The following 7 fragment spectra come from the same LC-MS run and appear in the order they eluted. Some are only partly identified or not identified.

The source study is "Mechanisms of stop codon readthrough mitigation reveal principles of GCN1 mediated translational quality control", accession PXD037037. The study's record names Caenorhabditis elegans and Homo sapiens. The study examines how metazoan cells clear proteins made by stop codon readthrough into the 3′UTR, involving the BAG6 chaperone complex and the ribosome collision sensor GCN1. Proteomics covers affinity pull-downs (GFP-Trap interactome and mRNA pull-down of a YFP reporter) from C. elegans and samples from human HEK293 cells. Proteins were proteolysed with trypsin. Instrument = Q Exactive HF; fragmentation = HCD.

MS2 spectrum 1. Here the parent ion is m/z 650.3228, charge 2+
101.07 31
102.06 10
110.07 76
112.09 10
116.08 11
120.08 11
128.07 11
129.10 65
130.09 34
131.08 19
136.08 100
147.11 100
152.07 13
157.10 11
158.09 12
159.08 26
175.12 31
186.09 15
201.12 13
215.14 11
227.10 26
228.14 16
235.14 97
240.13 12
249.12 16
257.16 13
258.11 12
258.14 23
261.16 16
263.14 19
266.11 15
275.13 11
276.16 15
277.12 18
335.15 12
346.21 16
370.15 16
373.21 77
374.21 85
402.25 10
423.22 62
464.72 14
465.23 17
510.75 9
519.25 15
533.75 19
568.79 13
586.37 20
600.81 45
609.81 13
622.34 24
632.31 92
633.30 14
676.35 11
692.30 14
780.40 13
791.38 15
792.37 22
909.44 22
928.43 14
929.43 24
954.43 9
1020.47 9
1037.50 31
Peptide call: YVQEYRN[Deamidated]AQK
ID confidence: probable
Fragment ions: imm(Q) = 101.07, imm(E) = 102.06, imm(R-17) = 112.09, y1-18 = 129.10, y1-17 = 130.09, imm(Y) = 136.08, y1 = 147.11, a2 = 235.14, y2-18 = 257.16, y2-17 = 258.14, b2 = 263.14, y3 = 346.21, y8-17^2 = 510.75, y8^2 = 519.25, y9^2 = 568.79, y6 = 780.40, y7 = 909.44, b7 = 954.43, y8-17 = 1020.47, y8 = 1037.50

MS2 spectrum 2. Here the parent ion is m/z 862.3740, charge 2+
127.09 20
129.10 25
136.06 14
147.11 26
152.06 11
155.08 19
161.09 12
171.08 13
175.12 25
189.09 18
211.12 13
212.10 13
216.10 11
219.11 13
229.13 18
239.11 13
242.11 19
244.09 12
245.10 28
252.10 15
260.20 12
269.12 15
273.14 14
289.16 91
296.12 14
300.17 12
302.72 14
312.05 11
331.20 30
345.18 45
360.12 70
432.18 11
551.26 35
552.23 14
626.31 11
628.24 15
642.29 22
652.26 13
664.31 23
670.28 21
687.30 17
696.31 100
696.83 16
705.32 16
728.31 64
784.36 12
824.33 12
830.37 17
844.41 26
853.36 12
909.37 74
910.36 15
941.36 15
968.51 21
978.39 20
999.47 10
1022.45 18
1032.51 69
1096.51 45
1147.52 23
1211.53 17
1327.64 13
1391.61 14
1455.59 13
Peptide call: GPNPM[Oxidation]DPSQM[Dioxidation]TEMLK
ID confidence: uncertain
Also possible: GPNPM[Oxidation]DPSQMTEM[Dioxidation]LK - uncertain
Positional isomers that this scan does not fully resolve.
Fragment ions for the leading candidate: a2 = 127.09, y1-18 = 129.10, y1 = 147.11, b2 = 155.08, b3-17 = 252.10, y2 = 260.20, b3 = 269.12, b6 = 628.24, y12-64^2 = 696.31, y12^2 = 728.31, y6 = 784.36, parent-64^2 = 830.37, parent-18^2 = 853.36, y8 = 999.47, y9 = 1096.51, y10 = 1211.53, y12-64 = 1391.61

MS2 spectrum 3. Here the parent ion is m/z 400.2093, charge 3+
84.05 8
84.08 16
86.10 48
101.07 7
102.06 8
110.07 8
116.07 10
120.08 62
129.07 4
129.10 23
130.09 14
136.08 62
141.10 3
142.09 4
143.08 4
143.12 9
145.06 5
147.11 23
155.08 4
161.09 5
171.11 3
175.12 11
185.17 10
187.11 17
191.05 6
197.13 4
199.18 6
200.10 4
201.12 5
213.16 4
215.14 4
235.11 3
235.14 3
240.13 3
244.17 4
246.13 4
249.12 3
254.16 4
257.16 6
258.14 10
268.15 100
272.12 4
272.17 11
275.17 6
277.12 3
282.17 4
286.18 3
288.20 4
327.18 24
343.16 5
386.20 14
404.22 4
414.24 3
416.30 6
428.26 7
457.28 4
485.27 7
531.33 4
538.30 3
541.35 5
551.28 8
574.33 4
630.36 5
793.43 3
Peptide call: VK[Carboxymethyl]GAAYFEQK
ID confidence: favoured
Fragment ions: imm(E-18) = 84.05, imm(K-17) = 84.08, imm(Q) = 101.07, imm(E) = 102.06, imm(F) = 120.08, y1-18 = 129.10, y1-17 = 130.09, imm(Y) = 136.08, y1 = 147.11, internal GAA = 200.10, y2-18 = 257.16, y2-17 = 258.14, y2 = 275.17, b2 = 286.18, y3-18 = 386.20, y3 = 404.22, b4 = 414.24, a5 = 457.28, b5 = 485.27, y4 = 551.28

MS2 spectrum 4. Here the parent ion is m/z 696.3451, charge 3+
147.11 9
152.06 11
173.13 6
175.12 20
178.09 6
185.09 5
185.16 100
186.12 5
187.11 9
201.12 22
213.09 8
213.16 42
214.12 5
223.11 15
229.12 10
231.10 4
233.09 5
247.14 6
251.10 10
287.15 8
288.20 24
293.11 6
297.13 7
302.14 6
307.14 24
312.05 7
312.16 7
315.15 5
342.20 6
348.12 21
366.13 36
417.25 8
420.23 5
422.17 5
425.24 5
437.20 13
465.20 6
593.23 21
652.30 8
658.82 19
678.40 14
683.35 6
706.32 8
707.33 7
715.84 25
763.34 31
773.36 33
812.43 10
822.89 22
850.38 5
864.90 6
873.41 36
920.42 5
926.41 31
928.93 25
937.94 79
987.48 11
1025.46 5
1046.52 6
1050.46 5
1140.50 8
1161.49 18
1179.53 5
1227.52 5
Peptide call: LVETVN[Deamidated]NNFSERHEEIR
ID confidence: probable
Also possible: LVETVNN[Deamidated]NFSERHEEIR - outside chance
Positional isomers that this scan does not fully resolve.
Fragment ions for the leading candidate: internal TV-28 = 173.13, y1 = 175.12, a2 = 185.16, internal TV = 201.12, internal ET-18 = 213.09, b2 = 213.16, internal VE = 229.12, internal ET = 231.10, y2 = 288.20, b3 = 342.20, y3 = 417.25, y6^2 = 420.23, b4-18 = 425.24, y10^2 = 658.82, y5 = 683.35, y11-17^2 = 707.33, y11^2 = 715.84, y12^2 = 773.36, y13^2 = 822.89, y14-17^2 = 864.90, y14^2 = 873.41, y15-18^2 = 928.93, y15^2 = 937.94, y16^2 = 987.48

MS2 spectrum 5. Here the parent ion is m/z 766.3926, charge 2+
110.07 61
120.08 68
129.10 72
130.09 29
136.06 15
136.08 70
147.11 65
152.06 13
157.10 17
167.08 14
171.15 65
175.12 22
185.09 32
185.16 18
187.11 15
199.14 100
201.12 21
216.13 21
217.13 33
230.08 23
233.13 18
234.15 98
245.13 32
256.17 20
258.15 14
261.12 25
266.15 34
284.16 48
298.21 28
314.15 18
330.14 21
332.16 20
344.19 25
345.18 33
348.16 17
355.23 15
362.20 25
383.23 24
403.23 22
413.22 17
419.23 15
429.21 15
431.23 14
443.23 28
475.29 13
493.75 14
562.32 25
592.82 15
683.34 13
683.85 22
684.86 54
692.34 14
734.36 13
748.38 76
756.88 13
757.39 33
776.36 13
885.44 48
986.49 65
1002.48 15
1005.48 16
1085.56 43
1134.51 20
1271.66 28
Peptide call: FP[Oxidation]SVVTHGESLQSK
ID confidence: uncertain
Fragment ions: imm(H) = 110.07, imm(F) = 120.08, y1-18 = 129.10, y1-17 = 130.09, y1 = 147.11, internal VV-28 = 171.15, internal SV = 187.11, internal VV = 199.14, internal VT = 201.12, y2-18 = 216.13, a2 = 233.13, y2 = 234.15, b2 = 261.12, b3-18 = 330.14, y3-18 = 344.19, y3-17 = 345.18, b3 = 348.16, y3 = 362.20, b4-18 = 429.21, y8^2 = 443.23, y4 = 475.29, y9^2 = 493.75, y5 = 562.32, y11^2 = 592.82, y13-18^2 = 683.85, y7 = 748.38, parent-18^2 = 757.39, y8 = 885.44, y9 = 986.49, y10 = 1085.56, y12 = 1271.66

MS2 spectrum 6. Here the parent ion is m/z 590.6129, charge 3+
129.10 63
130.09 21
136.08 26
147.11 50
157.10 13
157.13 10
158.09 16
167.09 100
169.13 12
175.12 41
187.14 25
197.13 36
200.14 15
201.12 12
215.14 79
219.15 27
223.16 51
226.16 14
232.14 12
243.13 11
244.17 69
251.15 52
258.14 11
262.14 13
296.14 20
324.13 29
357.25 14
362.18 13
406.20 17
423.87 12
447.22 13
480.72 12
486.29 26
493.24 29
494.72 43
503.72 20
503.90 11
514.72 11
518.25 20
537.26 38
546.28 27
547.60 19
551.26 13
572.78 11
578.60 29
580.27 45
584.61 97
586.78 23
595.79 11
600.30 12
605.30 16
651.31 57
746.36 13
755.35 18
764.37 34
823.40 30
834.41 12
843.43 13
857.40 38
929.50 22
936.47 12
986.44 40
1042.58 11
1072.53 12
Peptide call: EIEELKPEIASSGSSR with a calcium ion in place of two protons (+37.947 Da); the site is not settled
ID confidence: probable
Fragment ions: y1-17 = 158.09, y1 = 175.12, a2 = 215.14, b2 = 243.13, y4 = 406.20, y5 = 493.24, b8-18^2 = 494.72, b8^2 = 503.72, y10^2 = 514.72, y15^3 = 547.60, b9-18^2 = 551.26, y6 = 580.27, parent-18^3 = 584.61, b10-18^2 = 586.78, b10^2 = 595.79, y7 = 651.31, y14-18^2 = 755.35

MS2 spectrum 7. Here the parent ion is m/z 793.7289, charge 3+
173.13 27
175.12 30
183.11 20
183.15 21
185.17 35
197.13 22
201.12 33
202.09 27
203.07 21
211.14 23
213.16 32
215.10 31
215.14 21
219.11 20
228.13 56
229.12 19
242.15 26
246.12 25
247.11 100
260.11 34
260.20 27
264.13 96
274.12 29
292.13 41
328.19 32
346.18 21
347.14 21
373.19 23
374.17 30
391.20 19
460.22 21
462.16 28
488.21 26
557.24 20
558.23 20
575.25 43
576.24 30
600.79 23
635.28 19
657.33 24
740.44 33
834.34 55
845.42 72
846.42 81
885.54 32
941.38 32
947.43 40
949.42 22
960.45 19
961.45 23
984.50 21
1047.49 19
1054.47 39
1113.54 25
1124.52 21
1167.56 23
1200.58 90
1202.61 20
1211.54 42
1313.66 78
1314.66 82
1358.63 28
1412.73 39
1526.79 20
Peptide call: QYVDSMQLVLSEEDHTELIK as its M+2 isotope
ID confidence: probable
Fragment ions: y2 = 260.20, a2 = 264.13, b2-18 = 274.12, b2 = 292.13, internal SMQ = 347.14, b3-18 = 373.19, b3-17 = 374.17, b3 = 391.20, internal SMQL = 460.22, b4-18 = 488.21, b5-18 = 575.25, y10^2 = 600.79, y11^2 = 657.33, b7-18 = 834.34, b8-18 = 947.43, y8 = 984.50, b9-17 = 1047.49, y9 = 1113.54, y10 = 1200.58, y11 = 1313.66, y11 isotope = 1314.66, y12 = 1412.73